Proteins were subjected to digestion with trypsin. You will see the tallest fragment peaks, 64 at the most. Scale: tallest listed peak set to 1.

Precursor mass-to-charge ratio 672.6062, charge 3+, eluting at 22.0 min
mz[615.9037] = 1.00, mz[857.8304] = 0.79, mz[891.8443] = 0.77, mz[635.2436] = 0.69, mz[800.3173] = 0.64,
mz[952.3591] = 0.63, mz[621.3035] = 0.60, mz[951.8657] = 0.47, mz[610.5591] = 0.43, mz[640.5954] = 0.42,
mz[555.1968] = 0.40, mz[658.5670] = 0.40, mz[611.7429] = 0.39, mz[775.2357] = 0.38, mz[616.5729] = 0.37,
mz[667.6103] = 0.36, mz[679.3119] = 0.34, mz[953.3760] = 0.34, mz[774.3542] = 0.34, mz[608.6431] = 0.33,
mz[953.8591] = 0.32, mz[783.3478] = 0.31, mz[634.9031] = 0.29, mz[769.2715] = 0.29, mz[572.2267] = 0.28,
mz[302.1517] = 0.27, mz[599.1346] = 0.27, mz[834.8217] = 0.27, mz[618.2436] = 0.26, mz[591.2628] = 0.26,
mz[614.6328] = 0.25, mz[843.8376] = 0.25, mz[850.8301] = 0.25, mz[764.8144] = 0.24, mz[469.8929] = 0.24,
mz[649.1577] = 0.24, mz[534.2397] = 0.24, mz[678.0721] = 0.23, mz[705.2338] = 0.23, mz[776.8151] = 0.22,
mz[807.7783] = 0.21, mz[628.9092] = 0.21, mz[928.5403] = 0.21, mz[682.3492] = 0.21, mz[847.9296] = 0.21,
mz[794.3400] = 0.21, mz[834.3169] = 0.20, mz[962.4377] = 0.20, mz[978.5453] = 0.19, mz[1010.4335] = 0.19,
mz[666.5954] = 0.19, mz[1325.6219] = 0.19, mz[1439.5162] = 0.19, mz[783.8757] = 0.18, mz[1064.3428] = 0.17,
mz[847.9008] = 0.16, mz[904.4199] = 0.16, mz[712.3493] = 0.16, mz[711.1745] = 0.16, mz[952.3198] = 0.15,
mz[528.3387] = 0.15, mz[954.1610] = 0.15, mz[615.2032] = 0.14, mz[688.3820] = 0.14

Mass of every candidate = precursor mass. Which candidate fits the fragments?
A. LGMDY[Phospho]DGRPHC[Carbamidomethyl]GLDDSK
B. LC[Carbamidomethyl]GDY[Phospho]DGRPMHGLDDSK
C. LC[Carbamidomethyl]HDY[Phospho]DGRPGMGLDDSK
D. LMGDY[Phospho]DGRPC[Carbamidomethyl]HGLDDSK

Option A, LGMDY[Phospho]DGRPHC[Carbamidomethyl]GLDDSK. b and y ions matched to peaks: 11 for A, 5 for B, 5 for C and 9 for D.

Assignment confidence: 0.99
Fragment matches:
302.1517,b3
572.2267,y14+++
611.7429,b10++
615.9037,y15+++
666.5954,parent-H2O+++
775.2357,b6
776.8151,b13++
794.3400,y7
800.3173,y13++
834.3169,b14++
834.8217,b14++ M+1
857.8304,y14++
891.8443,b15++
951.8657,y16++
952.3591,y16++ M+1
1010.4335,y9-H2O
1439.5162,b12